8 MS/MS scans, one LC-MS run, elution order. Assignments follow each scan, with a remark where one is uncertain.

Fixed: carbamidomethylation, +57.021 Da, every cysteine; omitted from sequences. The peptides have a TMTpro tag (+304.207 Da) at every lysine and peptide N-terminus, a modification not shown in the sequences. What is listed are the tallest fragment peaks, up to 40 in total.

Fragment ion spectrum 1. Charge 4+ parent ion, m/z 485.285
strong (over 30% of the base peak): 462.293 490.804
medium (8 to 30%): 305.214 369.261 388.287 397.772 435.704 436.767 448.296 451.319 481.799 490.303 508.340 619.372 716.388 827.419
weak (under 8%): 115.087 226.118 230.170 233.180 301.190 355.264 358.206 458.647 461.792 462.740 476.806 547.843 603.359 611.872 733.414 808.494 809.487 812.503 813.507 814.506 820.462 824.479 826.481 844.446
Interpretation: KGEGPQN[Ammonia-loss]QGK
Match probability: 50%
Next best: KGEGPQNQ[Ammonia-loss]GK (prob. 25%)
Same sequence; the site is what is uncertain.
Labelled peaks, taking the likeliest candidate: 226.118 [int(PQ)], 305.214 [tag ion], 369.261 [b1++], 397.772 [b2++], 451.319 [y1], 462.293 [b3++], 481.799 [b4-H2O++], 490.804 [b4++], 508.340 [y2], 603.359 [b6++], 619.372 [y3-NH3], 716.388 [y4-NH3], 733.414 [y4], 844.446 [y5-NH3]

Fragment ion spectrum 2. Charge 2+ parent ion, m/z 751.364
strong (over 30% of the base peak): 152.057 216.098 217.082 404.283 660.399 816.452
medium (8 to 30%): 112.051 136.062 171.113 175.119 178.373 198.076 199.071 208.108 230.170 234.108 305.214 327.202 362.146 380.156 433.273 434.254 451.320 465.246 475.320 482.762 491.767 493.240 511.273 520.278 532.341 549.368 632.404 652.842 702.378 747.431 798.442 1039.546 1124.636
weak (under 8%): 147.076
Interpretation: VAGQSS[Phospho]PSGIQS
Match probability: 90%
Next best: VAGQSSPS[Phospho]GIQS (prob. 5%)
Same sequence; the site is what is uncertain.
Molecular formula: C53[13C]7H102N15[15N]2O25P
Monoisotopic mass: 1500.7146 Da
Intensity explained: 50%
Specificity: one end was not made by the enzyme
Labelled peaks, taking the likeliest candidate: 171.113 [int(GI)], 216.098 [y2-H2O], 217.082 [y2-NH3], 234.108 [y2], 305.214 [tag ion], 404.283 [b1], 475.320 [b2], 532.341 [b3], 632.404 [a4], 660.399 [b4], 702.378 [precursor-H3PO4++], 747.431 [b5], 816.452 [b6-H3PO4]

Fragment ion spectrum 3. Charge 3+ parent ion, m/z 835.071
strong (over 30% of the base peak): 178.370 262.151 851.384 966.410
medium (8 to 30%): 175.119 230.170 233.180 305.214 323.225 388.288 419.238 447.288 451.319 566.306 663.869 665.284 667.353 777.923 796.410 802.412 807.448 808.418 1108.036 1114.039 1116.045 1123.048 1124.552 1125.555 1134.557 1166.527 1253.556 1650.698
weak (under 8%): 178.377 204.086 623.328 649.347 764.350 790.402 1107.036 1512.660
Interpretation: KSS[Phospho]VCSSLNSVNSSDSR selected as M+1
Match probability: 40%
Next best: KS[Phospho]SVCSSLNSVNSSDSR selected as M+1 (prob. 15%)
Same sequence; the site is what is uncertain.
Labelled peaks, taking the likeliest candidate: 175.119 [y1], 262.151 [y2], 305.214 [tag ion], 447.288 [b3-H3PO4++], 663.869 [b7-H3PO4++], 665.284 [y6], 764.350 [y7], 851.384 [y8]

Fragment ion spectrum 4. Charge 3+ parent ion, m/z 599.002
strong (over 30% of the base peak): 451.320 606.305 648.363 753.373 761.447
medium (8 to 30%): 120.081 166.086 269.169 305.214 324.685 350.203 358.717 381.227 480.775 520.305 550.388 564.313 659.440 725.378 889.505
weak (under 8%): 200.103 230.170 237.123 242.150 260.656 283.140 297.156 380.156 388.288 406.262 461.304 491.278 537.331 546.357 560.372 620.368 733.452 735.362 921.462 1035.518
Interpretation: GEDFPANN[Ammonia-loss]IVK
Match probability: 55%
Next best: GEDFPAN[Ammonia-loss]NIVK (prob. 20%)
Same sequence; the site is what is uncertain.
Labelled peaks, taking the likeliest candidate: 120.081 [F immonium], 283.140 [int(PAN)], 305.214 [tag ion], 380.156 [int(PANN[Ammonia-loss])], 451.320 [y1], 491.278 [b2], 550.388 [y2], 606.305 [b3], 725.378 [a4], 735.362 [b4-H2O], 753.373 [b4], 921.462 [b6]

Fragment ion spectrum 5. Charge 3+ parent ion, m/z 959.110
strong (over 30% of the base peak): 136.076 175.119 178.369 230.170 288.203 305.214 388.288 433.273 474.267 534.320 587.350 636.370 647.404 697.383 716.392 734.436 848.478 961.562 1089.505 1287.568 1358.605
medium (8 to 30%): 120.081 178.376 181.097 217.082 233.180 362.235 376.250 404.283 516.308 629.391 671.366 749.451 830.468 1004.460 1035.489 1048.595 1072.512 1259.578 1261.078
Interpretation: QTISNLSENQAS[Phospho]EEEDELGELR
Match probability: 99%
Molecular formula: C108[13C]7H189N30[15N]2O51P
Monoisotopic mass: 2874.3093 Da
Intensity explained: 63%
Specificity: one end was not made by the enzyme
Labelled peaks: 175.119 [y1], 217.082 [int(SE)], 288.203 [y2], 305.214 [tag ion], 433.273 [b1], 474.267 [y4], 516.308 [b2-H2O], 534.320 [b2], 587.350 [y5], 629.391 [b3-H2O], 647.404 [b3], 716.392 [y6], 734.436 [b4], 830.468 [b5-H2O], 848.478 [b5], 961.562 [b6], 1048.595 [b7], 1089.505 [y9], 1287.568 [y11-H3PO4], 1358.605 [y12-H3PO4]

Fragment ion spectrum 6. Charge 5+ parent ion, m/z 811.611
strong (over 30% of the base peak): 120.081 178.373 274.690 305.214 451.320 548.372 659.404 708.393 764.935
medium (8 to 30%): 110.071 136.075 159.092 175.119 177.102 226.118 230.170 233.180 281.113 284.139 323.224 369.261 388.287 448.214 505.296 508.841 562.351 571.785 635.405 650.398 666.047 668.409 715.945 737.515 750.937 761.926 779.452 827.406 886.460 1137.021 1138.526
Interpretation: KPS[Phospho]LVSDLPWEGASPQSPSFSGSEDSGSPK selected as M+1
Match probability: 80%
Next best: KPSLVS[Phospho]DLPWEGASPQSPSFSGSEDSGSPK selected as M+1 (prob. 5%)
Same sequence; the site is what is uncertain.
Labelled peaks, taking the likeliest candidate: 120.081 [F immonium], 159.092 [W immonium], 226.118 [int(PQ)], 274.690 [y2++], 284.139 [int(PW)], 305.214 [tag ion], 369.261 [b1++], 451.320 [y1], 508.841 [b4-H3PO4++], 548.372 [y2], 635.405 [y3], 659.404 [b7-H3PO4++], 708.393 [b7++], 715.945 [b8-H3PO4++], 737.515 [b1], 764.935 [b8++], 779.452 [y5]

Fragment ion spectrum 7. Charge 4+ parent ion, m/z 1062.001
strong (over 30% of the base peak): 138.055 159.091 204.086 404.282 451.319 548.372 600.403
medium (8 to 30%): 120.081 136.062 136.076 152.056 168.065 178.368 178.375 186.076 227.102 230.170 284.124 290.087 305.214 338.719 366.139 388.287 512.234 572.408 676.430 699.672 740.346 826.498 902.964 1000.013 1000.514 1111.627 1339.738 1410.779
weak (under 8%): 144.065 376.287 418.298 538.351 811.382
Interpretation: VPVPEGLDLDAWINEPPS[Phospho]DS[Phospho]ES[Phospho]EDEKPK
Match probability: 75%
Labelled peaks: 159.091 [W immonium], 227.102 [int(PE)], 284.124 [int(PEG)], 305.214 [tag ion], 376.287 [a1], 404.282 [b1], 451.319 [y1], 512.234 [int(PEGLD)], 548.372 [y2], 572.408 [a3], 600.403 [b3], 826.498 [b5], 1111.627 [b8], 1339.738 [b10], 1410.779 [b11]

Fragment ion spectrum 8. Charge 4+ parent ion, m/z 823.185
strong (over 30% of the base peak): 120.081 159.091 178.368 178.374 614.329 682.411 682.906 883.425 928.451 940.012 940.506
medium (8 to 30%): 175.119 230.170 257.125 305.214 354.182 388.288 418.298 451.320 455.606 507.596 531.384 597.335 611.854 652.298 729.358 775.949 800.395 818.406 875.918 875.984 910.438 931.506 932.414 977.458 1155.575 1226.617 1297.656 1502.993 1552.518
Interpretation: LLNN[Deamidated]GDKWEAEIAANIQADYLYR
Match probability: 85%
Next best: LLN[Deamidated]NGDKWEAEIAANIQADYLYR (prob. 15%)
Same sequence; the site is what is uncertain.
Molecular formula: C136[13C]14H231N33[15N]4O45
Monoisotopic mass: 3288.7276 Da
Intensity explained: 47%
Labelled peaks, taking the likeliest candidate: 159.091 [W immonium], 175.119 [y1], 257.125 [int(AAN)], 305.214 [tag ion], 418.298 [b1], 531.384 [b2], 614.329 [y4], 682.906 [b7++], 729.358 [y5], 775.949 [b8++], 800.395 [y6], 875.984 [b10++], 910.438 [y7-H2O], 928.451 [y7], 931.506 [b11-H2O++], 940.506 [b11++], 1155.575 [y9], 1226.617 [y10], 1297.656 [y11]

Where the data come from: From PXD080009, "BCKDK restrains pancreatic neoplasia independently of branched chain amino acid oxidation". The sample originates from Mus musculus. Pancreas ground under liquid nitrogen, lysed with SDC, S-trap tryptic digestion, TMTpro 16-plex labelling, Fe-NTA phosphopeptide enrichment, nanoLC Orbitrap Fusion Lumos with FAIMS, DDA hrMS2. Recorded for this sample: material: pancreas tissue; extract: phosphopeptide enrichment (Fe-NTA). Digestion: trypsin. The instrument was Orbitrap Fusion Lumos, and the fragmentation method was HCD.